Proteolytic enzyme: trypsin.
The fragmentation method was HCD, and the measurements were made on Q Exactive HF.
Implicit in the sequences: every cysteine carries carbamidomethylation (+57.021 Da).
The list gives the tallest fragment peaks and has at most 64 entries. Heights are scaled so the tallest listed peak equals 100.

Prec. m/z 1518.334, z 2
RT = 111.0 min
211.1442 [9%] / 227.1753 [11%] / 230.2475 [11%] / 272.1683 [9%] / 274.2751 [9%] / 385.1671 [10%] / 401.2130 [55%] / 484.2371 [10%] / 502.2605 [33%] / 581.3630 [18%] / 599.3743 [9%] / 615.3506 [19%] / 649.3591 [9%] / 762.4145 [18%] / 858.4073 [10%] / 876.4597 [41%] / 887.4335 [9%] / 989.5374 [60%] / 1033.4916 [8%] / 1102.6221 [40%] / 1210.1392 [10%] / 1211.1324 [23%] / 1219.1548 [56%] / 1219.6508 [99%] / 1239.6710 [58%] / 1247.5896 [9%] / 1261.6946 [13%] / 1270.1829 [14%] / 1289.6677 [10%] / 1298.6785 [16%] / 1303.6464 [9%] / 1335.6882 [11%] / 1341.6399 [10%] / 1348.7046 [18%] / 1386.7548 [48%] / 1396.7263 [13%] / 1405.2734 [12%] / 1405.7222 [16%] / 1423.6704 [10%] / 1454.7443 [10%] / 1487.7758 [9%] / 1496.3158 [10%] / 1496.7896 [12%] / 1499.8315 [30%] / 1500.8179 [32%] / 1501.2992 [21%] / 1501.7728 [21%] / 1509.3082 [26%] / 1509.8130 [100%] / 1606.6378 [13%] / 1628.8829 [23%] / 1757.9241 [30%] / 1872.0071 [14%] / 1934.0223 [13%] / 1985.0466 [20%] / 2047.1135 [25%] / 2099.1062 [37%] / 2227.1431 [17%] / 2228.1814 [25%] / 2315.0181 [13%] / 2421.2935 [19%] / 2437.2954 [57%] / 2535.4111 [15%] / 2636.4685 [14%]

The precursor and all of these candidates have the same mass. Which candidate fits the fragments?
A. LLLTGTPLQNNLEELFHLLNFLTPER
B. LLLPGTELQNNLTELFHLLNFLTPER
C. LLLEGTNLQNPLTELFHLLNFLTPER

A: LLLTGTPLQNNLEELFHLLNFLTPER.

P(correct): 99%
What each peak is:
* 211.1442 = PL internal
* 227.1753 = b2
* 401.2130 = y3
* 502.2605 = y4
* 581.3630 = b6-H2O
* 599.3743 = b6
* 615.3506 = y5
* 762.4145 = y6
* 876.4597 = y7
* 989.5374 = y8
* 1102.6221 = y9
* 1210.1392 = y20-H2O 2+
* 1219.1548 = y20 2+
* 1219.6508 = y20 2+ isotope
* 1239.6710 = y10
* 1261.6946 = b12-NH3
* 1289.6677 = y22-NH3 2+
* 1348.7046 = y23 2+
* 1386.7548 = y11
* 1396.7263 = y24-NH3 2+
* 1499.8315 = y12
* 1509.3082 = prec-H2O 2+
* 1509.8130 = prec-NH3 2+
* 1628.8829 = y13
* 1757.9241 = y14
* 1934.0223 = b17
* 1985.0466 = y16
* 2047.1135 = b18
* 2099.1062 = y17
* 2227.1431 = y18
* 2421.2935 = b21
* 2437.2954 = y20